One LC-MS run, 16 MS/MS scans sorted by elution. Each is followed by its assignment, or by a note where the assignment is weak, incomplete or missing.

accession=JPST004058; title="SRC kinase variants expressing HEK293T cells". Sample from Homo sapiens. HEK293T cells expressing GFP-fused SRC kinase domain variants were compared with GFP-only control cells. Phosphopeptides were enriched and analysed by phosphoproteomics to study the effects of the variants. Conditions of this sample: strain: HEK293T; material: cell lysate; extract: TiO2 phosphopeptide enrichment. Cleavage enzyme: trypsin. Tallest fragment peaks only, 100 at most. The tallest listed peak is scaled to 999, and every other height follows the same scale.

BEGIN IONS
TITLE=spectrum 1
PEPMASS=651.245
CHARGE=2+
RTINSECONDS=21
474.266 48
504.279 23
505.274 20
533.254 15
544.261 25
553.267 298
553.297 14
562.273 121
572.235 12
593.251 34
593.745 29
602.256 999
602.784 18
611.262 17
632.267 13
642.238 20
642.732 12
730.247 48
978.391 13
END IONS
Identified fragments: y4 at 474.266, y7 at 978.391, b5-H3PO4 at 730.247, precursor-H3PO4++ at 602.256, precursor-H2O++ at 642.238, precursor-NH3++ at 642.732
Candidates:
#1 S(+79.97)RS(+79.97)RT(+79.97)PTTR (possible)

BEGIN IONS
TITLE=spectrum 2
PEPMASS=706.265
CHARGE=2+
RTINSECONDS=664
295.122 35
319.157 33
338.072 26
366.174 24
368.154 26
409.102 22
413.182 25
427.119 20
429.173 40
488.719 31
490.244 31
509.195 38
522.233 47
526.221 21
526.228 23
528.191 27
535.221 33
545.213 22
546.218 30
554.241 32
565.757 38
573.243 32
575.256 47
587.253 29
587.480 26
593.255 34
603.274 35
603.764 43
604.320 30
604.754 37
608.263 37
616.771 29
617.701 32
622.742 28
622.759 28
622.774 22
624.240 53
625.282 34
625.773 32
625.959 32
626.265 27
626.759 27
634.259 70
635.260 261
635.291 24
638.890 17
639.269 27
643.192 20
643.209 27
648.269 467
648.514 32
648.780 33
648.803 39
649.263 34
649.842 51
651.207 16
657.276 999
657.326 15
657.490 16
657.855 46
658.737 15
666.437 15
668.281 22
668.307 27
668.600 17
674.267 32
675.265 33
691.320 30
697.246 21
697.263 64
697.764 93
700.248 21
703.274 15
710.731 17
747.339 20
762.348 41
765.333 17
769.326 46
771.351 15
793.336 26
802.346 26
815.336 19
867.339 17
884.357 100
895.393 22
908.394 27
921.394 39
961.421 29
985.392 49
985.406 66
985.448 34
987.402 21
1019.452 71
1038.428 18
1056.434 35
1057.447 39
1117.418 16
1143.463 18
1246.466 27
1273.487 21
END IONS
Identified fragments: y5 at 668.281, y6 at 769.326, y7 at 884.357, y8 at 985.406, y9 at 1056.434, y10 at 1143.463, y11++ at 622.759, b4 at 427.119, b6 at 643.192, b10 at 1117.418, b11 at 1246.466, y8-CH4SO at 921.394, y9-H2O at 1038.428, b3-H2O at 338.072, b4-H2O at 409.102, b6-H3PO4 at 545.213, b10-H3PO4 at 1019.452, precursor-H3PO4++ at 657.276, precursor-H2O++ at 697.263, internal HVE at 366.174, precursor-H2O++ iso1 at 697.764, y9 iso1 at 1057.447
Candidates:
#1 S(+79.97)TSATDTHHVEM(+15.99) (probable)
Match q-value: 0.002 | Order not shown by the fragments: H8-V10

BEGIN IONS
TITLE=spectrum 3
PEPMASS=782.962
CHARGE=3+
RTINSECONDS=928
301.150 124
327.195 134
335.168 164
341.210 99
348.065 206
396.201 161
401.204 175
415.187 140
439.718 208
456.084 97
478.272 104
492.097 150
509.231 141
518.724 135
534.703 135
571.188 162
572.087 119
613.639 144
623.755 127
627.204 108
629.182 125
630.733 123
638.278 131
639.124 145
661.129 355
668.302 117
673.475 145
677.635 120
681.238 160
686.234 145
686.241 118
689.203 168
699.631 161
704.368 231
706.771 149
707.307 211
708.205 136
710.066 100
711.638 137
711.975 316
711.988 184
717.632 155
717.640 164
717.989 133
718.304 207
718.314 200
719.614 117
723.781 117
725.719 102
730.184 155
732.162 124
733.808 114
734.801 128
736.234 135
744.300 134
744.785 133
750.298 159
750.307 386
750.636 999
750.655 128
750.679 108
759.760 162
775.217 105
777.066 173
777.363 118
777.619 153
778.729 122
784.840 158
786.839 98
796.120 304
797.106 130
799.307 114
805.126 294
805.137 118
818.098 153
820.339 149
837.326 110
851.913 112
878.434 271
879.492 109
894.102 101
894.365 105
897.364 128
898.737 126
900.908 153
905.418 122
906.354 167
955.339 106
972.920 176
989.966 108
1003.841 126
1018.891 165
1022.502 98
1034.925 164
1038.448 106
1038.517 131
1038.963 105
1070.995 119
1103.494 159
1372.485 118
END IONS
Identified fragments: y3 at 341.210, y4 at 478.272, y6 at 704.368, y7++ at 396.201, y8 at 878.434, y8++ at 439.718, y11++ at 638.278, b14++ at 778.729, b18++ at 1003.841, y14-H3PO4++ at 744.785, b11-H3PO4++ at 571.188, b13-H3PO4++ at 686.234, precursor-H3PO4+++ at 750.298
Candidates:
#1 GRGPS(+79.97)PEGSS(+79.97)S(+79.97)TESSPEHPPK (unlikely)
#2 GRGPS(+79.97)PEGS(+79.97)SS(+79.97)TESSPEHPPK (unlikely)
#3 GRGPS(+79.97)PEGS(+79.97)S(+79.97)STESSPEHPPK (unlikely)
The doubt is over which residue is modified.

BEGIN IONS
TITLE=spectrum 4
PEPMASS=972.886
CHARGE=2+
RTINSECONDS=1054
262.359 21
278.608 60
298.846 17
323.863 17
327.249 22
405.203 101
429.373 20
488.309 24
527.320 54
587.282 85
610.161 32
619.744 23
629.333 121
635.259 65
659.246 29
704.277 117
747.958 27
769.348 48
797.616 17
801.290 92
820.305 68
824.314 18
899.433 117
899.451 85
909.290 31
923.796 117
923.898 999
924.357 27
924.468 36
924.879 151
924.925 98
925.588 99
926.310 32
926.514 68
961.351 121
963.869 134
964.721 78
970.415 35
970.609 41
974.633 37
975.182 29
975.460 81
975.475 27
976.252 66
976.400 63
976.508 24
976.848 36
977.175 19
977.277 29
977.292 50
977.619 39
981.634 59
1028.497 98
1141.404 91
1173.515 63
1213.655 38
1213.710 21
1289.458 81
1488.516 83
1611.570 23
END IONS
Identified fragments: y3 at 405.203, y5 at 635.259, y12 at 1488.516, b9 at 899.451, b10 at 1028.497, y6-H3PO4 at 704.277, y9-H2O at 1141.404, b8-NH3 at 769.348, precursor-H3PO4++ at 923.898, precursor-H2O++ at 963.869
Candidates:
#1 KGAAEEAELEDS(+79.97)DDEEK (likely)

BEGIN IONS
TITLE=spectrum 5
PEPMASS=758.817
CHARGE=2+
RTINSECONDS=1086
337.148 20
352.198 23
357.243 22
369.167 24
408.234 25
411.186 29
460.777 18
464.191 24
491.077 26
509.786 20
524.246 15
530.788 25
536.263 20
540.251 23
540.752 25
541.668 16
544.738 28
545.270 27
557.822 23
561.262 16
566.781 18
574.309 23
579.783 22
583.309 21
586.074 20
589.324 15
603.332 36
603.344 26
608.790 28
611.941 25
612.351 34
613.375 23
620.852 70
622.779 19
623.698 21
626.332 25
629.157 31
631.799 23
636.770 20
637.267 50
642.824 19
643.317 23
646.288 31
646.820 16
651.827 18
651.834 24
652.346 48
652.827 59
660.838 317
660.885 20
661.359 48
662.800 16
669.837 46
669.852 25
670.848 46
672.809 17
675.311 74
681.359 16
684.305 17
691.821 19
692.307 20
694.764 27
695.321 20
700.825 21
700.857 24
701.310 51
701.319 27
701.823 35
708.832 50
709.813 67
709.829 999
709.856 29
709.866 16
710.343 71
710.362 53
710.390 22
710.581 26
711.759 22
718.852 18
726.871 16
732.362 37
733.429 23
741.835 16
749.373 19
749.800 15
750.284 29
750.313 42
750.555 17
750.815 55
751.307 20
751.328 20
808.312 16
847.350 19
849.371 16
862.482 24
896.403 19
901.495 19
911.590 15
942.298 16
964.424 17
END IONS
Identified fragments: y3 at 357.243, y4 at 524.246, y6 at 847.350, y10++ at 631.799, y11++ at 675.311, y6-H3PO4 at 749.373, y8-NH3++ at 536.263, y11-H3PO4++ at 626.332, b11-H3PO4++ at 636.770, precursor-H3PO4++ at 709.829, precursor-H2O++ at 749.800, precursor-NH3++ at 750.313, precursor-NH3++ iso1 at 750.815
Candidates:
#1 S(+79.97)SSSKLS(+79.97)RS(+79.97)PLK (unlikely)
#2 S(+79.97)SSS(+79.97)KLSRS(+79.97)PLK (unlikely)
#3 S(+79.97)SS(+79.97)SKLSRS(+79.97)PLK (unlikely)
The doubt is over which residue is modified.

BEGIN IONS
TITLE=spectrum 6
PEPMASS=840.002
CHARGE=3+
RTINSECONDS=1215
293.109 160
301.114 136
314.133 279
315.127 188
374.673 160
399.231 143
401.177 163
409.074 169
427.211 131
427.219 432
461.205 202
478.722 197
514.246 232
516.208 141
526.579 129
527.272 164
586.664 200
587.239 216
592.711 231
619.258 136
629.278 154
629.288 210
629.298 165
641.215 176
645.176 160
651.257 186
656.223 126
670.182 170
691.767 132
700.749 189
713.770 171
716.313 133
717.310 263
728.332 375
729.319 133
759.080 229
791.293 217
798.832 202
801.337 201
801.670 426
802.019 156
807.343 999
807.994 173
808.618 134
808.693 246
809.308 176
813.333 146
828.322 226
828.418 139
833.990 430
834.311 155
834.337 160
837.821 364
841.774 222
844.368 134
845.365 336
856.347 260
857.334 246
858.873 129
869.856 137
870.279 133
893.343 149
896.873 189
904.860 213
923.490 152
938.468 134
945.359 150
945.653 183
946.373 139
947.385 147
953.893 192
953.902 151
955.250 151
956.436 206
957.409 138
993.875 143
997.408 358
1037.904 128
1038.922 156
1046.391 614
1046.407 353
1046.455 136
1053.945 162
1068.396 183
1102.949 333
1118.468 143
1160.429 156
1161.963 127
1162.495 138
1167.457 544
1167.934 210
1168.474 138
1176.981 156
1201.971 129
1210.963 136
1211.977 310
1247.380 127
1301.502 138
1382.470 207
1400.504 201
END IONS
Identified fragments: y6 at 728.332, y8 at 956.436, y8++ at 478.722, y13++ at 809.308, y14++ at 837.821, y16++ at 945.359, y18++ at 1046.391, y19++ at 1102.949, y20++ at 1167.457, y21++ at 1210.963, b3 at 314.133, b4 at 427.219, b5 at 514.246, b6 at 629.278, b7 at 716.313, b8 at 844.368, y15-NH3++ at 893.343, y17-H3PO4++ at 953.893, y17-H2O++ at 993.875, y18-H3PO4++ at 997.408, y19-H3PO4++ at 1053.945, y20-H3PO4++ at 1118.468, y21-H3PO4++ at 1161.963, y21-H2O++ at 1201.971, b13-H3PO4 at 1301.502, b13-NH3 at 1382.470, precursor-H3PO4+++ at 807.343, precursor-H2O+++ at 833.990, precursor-NH3+++ at 834.337
Candidates:
#1 PSEISDSQGSDS(+79.97)EYEVDSNHQK (likely)
#2 PSEISDSQGS(+79.97)DSEYEVDSNHQK (unlikely)
The doubt is over which residue is modified.

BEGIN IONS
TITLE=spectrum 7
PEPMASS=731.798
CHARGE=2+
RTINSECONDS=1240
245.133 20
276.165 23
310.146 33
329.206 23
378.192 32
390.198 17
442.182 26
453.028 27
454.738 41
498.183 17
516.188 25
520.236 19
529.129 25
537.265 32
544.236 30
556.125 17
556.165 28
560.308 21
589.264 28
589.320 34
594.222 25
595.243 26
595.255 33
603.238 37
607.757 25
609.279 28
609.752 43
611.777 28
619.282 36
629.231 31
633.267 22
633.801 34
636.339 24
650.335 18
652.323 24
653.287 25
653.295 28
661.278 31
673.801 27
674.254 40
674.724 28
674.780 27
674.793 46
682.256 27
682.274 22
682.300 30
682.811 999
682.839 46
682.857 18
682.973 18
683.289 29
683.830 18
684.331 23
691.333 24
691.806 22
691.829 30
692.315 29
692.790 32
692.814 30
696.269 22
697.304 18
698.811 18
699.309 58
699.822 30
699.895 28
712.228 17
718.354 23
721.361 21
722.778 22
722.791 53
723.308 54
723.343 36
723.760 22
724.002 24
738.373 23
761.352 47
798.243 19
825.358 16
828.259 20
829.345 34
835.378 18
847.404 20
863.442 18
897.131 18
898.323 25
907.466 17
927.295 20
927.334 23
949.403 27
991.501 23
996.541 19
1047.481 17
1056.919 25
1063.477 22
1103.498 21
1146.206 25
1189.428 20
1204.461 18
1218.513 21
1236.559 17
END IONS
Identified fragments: y3 at 390.198, y4 at 537.265, y5 at 636.339, y7 at 907.466, b5 at 556.125, b6 at 712.228, b10++ at 594.222, y4-NH3 at 520.236, b11-H3PO4 at 1218.513, b11-H3PO4++ at 609.752, precursor-H3PO4++ at 682.811, precursor-H2O++ at 722.791
Candidates:
#1 S(+79.97)ADSDRDVFNEK (unlikely)
#2 SADS(+79.97)DRDVFNEK (unlikely)
The doubt is over which residue is modified.

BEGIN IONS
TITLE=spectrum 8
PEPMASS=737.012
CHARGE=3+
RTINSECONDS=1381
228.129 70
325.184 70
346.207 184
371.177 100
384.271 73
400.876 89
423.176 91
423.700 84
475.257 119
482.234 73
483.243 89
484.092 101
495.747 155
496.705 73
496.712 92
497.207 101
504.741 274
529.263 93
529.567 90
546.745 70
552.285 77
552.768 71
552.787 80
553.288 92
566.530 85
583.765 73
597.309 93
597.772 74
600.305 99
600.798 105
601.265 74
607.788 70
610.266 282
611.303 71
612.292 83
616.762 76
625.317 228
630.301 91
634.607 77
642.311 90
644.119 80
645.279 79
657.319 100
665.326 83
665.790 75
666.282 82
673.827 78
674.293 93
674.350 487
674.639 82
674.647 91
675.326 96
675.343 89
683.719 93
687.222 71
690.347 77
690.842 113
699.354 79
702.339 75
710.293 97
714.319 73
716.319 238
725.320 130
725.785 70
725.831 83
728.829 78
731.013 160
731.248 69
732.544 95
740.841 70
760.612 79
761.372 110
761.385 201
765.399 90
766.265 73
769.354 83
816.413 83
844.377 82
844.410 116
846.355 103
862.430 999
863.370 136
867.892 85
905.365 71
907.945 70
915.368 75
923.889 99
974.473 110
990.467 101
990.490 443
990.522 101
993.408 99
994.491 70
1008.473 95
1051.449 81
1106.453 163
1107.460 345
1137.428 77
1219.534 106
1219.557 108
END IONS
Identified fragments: y3 at 346.207, y4 at 475.257, y6 at 674.350, y7 at 761.385, y8 at 862.430, y9 at 990.490, y9++ at 495.747, y10++ at 552.285, y12++ at 673.827, b8 at 863.370, b10 at 1106.453, b11 at 1219.534, y5-NH3 at 529.263, y6-NH3 at 657.319, y8-H2O at 844.410, y11-H2O++ at 600.305, y11-NH3++ at 600.798, y12-NH3++ at 665.326, b5-H3PO4 at 482.234, b8-H3PO4 at 765.399, b8-NH3 at 846.355, b10-H3PO4 at 1008.473, precursor-H2O+++ at 731.013, y10++ iso1 at 552.787, y10++ iso2 at 553.288
Candidates:
#1 VAQNS(+79.97)PSVENIQTSQAEQAK (likely)
#2 VAQNSPS(+79.97)VENIQTSQAEQAK (unlikely)
The doubt is over which residue is modified.

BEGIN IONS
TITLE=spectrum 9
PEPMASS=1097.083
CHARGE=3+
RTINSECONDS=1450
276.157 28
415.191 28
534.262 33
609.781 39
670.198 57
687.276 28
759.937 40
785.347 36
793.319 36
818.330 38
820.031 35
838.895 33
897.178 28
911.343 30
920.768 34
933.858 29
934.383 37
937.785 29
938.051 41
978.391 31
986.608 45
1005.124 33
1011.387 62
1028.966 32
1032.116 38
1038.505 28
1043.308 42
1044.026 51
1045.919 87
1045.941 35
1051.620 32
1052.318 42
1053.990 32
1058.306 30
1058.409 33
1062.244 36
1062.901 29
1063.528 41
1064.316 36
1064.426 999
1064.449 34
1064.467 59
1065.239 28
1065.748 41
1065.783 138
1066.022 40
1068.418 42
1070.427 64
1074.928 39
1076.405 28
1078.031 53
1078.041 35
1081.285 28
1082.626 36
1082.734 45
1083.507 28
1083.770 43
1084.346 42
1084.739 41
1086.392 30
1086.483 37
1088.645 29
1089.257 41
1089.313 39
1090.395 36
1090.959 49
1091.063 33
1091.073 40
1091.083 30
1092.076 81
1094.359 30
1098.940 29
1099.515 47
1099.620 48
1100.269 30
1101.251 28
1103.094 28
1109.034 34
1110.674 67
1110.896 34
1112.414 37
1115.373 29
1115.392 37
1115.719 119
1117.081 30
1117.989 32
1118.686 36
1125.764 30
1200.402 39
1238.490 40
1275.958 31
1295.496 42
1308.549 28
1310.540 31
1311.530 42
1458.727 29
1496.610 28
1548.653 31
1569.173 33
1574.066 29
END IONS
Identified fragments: no assignments
Candidates: no reliable match

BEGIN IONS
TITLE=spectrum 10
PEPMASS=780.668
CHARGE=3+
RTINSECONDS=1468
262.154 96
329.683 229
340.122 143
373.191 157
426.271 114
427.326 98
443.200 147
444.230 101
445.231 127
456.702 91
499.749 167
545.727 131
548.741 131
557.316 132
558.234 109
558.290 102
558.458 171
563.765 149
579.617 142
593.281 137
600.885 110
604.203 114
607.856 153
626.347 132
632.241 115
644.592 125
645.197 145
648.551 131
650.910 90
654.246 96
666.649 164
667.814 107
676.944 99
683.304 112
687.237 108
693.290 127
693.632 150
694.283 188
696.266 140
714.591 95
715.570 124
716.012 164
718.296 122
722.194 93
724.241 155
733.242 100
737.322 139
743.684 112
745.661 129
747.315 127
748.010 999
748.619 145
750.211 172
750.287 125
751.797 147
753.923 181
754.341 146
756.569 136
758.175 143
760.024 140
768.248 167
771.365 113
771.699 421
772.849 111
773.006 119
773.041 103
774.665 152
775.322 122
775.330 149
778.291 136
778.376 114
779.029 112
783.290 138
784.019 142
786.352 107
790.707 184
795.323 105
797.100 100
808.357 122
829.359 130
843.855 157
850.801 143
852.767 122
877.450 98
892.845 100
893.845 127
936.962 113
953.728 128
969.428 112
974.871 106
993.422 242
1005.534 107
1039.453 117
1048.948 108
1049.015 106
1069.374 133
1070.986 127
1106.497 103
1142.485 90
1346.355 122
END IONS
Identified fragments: y5++ at 329.683, y7++ at 456.702, y9++ at 548.741, y10++ at 632.241, y11++ at 696.266, b3 at 373.191, b4 at 444.230, b5 at 557.316, y9-H3PO4++ at 499.749, y12-NH3++ at 751.797, precursor-H3PO4+++ at 748.010, precursor-H2O+++ at 774.665
Candidates:
#1 MLQAIS(+79.97)PKQS(+79.97)PSSS(+79.97)PTRER (possible)
#2 MLQAIS(+79.97)PKQS(+79.97)PSS(+79.97)SPTRER (unlikely)
The doubt is over which residue is modified.

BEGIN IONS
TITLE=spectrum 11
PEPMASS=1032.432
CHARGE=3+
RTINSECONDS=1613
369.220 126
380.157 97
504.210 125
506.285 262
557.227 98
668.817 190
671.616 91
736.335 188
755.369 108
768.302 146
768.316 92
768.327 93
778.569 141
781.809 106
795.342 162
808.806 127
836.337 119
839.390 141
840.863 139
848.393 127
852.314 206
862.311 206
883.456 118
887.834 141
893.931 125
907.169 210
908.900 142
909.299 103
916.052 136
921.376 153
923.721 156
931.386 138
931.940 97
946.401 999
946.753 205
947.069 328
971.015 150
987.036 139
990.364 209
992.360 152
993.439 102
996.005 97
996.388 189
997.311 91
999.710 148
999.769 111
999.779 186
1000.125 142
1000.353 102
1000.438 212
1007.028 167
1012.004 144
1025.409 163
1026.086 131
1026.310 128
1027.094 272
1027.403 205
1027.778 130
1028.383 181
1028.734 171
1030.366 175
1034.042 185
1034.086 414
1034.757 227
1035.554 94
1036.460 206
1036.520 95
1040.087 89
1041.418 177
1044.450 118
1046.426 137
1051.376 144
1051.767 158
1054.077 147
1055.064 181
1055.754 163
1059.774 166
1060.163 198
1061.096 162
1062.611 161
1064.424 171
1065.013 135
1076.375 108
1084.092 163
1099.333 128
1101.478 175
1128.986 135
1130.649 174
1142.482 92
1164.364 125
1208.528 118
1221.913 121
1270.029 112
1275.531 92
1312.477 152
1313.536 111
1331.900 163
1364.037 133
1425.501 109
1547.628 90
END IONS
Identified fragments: y3 at 369.220, y4 at 506.285, y24++ at 1270.029, y25++ at 1313.536, y27+++ at 946.401, b8 at 768.316, precursor-H2O+++ at 1026.086
Candidates:
#1 AGEPNSPDAEEANS(+79.97)PDVTAGC(+57.02)DPAGVHPPR at M+1 (unlikely)
#2 AGEPNSPDAEEANSPDVT(+79.97)AGC(+57.02)DPAGVHPPR at M+1 (unlikely)
The doubt is over which residue is modified.

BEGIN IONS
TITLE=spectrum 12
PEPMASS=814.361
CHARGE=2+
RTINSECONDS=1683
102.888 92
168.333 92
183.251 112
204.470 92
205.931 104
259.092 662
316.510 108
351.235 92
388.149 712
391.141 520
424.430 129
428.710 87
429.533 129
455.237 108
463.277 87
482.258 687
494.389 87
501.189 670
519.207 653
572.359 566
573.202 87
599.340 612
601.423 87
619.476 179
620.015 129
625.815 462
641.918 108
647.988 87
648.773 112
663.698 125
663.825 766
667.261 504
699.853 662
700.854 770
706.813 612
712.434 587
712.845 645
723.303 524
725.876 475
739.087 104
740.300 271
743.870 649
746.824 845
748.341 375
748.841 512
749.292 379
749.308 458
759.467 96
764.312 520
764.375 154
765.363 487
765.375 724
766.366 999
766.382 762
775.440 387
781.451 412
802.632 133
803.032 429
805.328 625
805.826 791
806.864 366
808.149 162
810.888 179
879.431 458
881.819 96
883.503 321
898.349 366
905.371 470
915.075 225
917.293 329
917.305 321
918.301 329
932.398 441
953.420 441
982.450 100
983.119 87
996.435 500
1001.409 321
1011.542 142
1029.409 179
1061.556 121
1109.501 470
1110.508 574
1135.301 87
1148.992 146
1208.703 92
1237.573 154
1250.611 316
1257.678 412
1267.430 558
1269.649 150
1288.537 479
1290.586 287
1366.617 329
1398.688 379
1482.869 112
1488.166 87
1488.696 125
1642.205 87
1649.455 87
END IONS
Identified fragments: y3 at 391.141, y5 at 519.207, y7 at 749.292, b5 at 599.340, b6 at 712.434, b7 at 879.431, b9 at 1109.501, b11 at 1237.573, b12 at 1366.617, b13++ at 748.341, y5-H2O at 501.189, y12-H3PO4 at 1288.537, b4-H2O at 482.258, b7-H3PO4 at 781.451, b9-H3PO4 at 1011.542, precursor-H3PO4++ at 765.375, b13++ iso1 at 748.841, b9 iso1 at 1110.508
Candidates:
#1 KLEEVLS(+79.97)TEGAEEN (probable)
#2 KLEEVLST(+79.97)EGAEEN (unlikely)
The doubt is over which residue is modified.
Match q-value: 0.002 | Order not shown by the fragments: K1-V5, T8-E9, G10-A11

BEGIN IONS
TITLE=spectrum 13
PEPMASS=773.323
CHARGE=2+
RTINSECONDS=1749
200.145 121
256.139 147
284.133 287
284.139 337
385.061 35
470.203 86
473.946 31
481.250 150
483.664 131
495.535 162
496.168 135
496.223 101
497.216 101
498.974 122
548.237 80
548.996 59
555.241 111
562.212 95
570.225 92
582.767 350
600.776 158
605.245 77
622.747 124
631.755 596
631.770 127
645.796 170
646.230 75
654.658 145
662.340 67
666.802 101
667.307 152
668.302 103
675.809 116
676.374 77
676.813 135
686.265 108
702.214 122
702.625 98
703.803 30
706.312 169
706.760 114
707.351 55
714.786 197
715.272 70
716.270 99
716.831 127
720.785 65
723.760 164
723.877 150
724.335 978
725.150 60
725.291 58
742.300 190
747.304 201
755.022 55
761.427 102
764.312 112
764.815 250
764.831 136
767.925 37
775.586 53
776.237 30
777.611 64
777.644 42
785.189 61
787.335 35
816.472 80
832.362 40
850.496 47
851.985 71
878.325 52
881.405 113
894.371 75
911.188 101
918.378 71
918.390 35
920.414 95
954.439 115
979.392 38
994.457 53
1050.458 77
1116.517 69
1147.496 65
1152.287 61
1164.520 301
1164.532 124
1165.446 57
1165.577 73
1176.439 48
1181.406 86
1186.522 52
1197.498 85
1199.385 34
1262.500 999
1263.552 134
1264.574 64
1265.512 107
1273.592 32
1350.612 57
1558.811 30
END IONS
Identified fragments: y7 at 715.272, y8 at 878.325, y9 at 979.392, y11 at 1165.446, y12 at 1262.500, y12++ at 631.755, b2 at 284.139, b4 at 496.223, b6 at 668.302, y9-H3PO4 at 881.405, y12-H3PO4 at 1164.532, y12-H3PO4++ at 582.767, y12-H2O++ at 622.747, y13-H3PO4 at 1350.612, y13-H3PO4++ at 675.809, y13-NH3++ at 716.270, b12-H3PO4 at 1186.522, precursor-H3PO4++ at 724.335, precursor-H2O++ at 764.312, precursor-NH3++ at 764.815, internal WPDA at 470.203, internal PDATY at 548.237
Candidates:
#1 PWPDATYGTGS(+79.97)ASR (unlikely)
#2 PWPDATYGTGSAS(+79.97)R (unlikely)
#3 PWPDATYGT(+79.97)GSASR (unlikely)
The doubt is over which residue is modified.

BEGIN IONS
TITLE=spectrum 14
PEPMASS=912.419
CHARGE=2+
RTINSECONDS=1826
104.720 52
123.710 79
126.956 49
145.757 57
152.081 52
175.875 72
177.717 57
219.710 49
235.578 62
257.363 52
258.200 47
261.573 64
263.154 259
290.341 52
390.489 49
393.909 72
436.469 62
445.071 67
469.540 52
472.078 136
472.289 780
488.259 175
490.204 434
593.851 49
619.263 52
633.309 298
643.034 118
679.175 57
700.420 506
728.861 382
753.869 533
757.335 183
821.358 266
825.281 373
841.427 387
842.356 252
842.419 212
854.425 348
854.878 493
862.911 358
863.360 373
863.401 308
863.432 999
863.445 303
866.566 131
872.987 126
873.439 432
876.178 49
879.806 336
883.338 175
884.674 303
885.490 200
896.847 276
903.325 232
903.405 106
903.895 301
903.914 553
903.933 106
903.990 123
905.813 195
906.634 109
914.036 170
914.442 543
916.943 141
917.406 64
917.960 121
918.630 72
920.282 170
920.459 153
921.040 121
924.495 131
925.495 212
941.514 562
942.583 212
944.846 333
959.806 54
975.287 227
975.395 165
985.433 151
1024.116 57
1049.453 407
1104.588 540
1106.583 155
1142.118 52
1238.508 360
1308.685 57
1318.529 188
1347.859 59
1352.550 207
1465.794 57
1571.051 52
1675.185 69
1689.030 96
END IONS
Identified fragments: y4 at 472.289, y9 at 941.514, y10 at 1104.588, b7 at 883.338, b11 at 1238.508, b12 at 1352.550, y9-NH3 at 924.495, y15-H2O++ at 854.878, b8-H3PO4 at 842.356, precursor-H3PO4++ at 863.432, precursor-H2O++ at 903.405, precursor-NH3++ at 903.914
Candidates:
#1 PQTS(+79.97)PEYGQGINPISR (unlikely)
#2 PQT(+79.97)SPEYGQGINPISR (unlikely)
The doubt is over which residue is modified.

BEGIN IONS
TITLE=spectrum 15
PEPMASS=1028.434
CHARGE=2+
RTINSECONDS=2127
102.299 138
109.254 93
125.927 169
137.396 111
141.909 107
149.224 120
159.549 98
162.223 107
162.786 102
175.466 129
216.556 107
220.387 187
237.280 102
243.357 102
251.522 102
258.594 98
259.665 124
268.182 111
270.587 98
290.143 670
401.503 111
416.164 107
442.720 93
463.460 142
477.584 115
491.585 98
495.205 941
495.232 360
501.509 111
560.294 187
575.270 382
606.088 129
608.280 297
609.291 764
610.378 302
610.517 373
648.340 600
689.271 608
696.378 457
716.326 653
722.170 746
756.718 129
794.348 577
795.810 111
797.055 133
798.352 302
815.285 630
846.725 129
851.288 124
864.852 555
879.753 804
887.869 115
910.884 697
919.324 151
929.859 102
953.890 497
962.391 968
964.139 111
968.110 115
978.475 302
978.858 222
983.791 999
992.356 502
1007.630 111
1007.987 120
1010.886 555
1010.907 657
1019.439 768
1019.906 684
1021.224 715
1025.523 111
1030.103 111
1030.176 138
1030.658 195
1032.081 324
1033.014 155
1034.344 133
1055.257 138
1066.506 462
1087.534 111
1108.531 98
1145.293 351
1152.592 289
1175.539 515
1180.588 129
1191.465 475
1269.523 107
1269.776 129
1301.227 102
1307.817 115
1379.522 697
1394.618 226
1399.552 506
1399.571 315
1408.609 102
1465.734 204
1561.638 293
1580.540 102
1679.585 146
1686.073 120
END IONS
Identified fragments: y5 at 495.205, y6 at 608.280, y8 at 794.348, y10 at 978.475, b10 at 1191.465, b12++ at 689.271, b14 at 1561.638, b18++ at 962.391, b18-NH3++ at 953.890, precursor-H2O++ at 1019.439, precursor-NH3++ at 1019.906
Candidates:
#1 KHSDNEAES(+79.97)IADALSSTSN (unlikely)
#2 KHS(+79.97)DNEAESIADALSSTSN (unlikely)
The doubt is over which residue is modified.

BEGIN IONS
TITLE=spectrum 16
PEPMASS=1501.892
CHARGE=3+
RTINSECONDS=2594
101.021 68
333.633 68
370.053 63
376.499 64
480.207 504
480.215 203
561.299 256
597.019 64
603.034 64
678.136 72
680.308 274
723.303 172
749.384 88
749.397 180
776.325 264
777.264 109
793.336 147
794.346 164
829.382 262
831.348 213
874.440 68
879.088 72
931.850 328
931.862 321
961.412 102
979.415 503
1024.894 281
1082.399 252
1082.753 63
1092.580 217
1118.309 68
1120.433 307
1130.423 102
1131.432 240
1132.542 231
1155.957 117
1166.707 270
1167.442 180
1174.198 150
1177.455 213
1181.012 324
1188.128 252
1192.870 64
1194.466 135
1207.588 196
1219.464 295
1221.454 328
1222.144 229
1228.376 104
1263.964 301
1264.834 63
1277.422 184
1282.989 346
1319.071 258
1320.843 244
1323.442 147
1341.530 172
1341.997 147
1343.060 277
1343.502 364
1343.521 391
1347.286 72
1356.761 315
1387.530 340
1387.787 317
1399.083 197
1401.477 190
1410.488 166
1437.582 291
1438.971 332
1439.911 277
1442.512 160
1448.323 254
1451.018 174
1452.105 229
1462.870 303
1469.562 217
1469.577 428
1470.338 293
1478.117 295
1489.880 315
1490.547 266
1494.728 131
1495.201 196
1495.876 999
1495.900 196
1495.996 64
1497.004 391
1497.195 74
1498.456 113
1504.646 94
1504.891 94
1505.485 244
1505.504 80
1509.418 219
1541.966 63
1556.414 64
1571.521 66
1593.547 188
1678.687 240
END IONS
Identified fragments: y5 at 561.299, y10 at 1130.423, y17++ at 931.862, y19++ at 1024.894, y20++ at 1082.399, b4 at 480.207, b7 at 793.336, b8 at 979.415, b12 at 1505.504, y22-H2O++ at 1167.442, b8-H2O at 961.412, precursor-NH3+++ at 1495.876, b7 iso1 at 794.346, y10 iso1 at 1131.432
Candidates:
#1 TQSYPTDWS(+79.97)DDESNNPFSSTDAN(+0.98)GDSNPFDDDAT(+79.97)SGTEVR at M+1 (unlikely)
#2 TQSYPTDWS(+79.97)DDESNNPFSSTDANGDS(+79.97)NPFDDDATSGTEVR at M+2 (unlikely)
#3 TQSYPTDWS(+79.97)DDESNN(+0.98)PFSSTDANGDSNPFDDDAT(+79.97)SGTEVR at M+1 (unlikely)
#4 TQSYPTDWS(+79.97)DDESN(+0.98)NPFSSTDANGDSNPFDDDAT(+79.97)SGTEVR at M+1 (unlikely)